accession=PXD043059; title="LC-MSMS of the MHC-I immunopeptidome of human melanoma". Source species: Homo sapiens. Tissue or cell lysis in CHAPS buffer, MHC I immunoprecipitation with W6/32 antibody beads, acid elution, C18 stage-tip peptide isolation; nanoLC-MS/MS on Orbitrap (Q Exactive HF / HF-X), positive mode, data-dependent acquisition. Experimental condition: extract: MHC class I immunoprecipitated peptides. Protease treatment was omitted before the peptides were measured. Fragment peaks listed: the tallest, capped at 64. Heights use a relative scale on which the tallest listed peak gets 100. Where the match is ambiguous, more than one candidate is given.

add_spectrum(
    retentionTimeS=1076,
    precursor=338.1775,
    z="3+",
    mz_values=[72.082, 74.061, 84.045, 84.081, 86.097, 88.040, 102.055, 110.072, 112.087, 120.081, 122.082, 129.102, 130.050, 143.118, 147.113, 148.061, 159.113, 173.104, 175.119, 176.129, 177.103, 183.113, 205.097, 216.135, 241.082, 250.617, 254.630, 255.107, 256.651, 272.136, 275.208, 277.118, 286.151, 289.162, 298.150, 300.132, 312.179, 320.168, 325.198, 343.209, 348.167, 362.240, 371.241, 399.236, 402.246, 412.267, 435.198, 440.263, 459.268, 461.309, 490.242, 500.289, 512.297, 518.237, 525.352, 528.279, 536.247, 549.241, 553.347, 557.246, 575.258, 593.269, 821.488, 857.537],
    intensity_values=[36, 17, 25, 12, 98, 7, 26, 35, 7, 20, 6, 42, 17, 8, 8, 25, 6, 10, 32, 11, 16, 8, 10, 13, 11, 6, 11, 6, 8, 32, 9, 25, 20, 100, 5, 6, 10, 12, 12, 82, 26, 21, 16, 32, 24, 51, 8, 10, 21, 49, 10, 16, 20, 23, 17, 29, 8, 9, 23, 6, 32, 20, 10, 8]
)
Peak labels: 175.119 (y1); 289.162 (y2); 402.246 (y3); 459.268 (y4); 272.136 (y2-17); 348.167 (b3-18); 435.198 (b4-18); 536.247 (b5-18); 593.269 (b6-18); 102.055 (a1); 72.082 (V immonium); 74.061 (T immonium); 84.045 (E-18 immonium); 86.097 (L/I immonium); 110.072 (H immonium); 112.087 (R-17 immonium)
Best candidate: EVHSTGINR
Estimated probability: 99%
Mods: none
Molecular formula: C41H69N15O15
Calculated mass: 1011.5098 Da
Bond coverage: 4 of 8
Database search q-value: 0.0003
Protein: Retinoblastoma-like protein 1 (RBL1, P28749)
Residues: 773-781
Taxon: Homo sapiens
Order taken from the database: E1-T5
Likely also present: RVSPIVSKK, 3+, precursor 338.55. Ions: 147.113 (y1); 275.208 (y2); 343.209 (b3); 362.240 (y3); 440.263 (b4); 461.309 (y4); 553.347 (b5)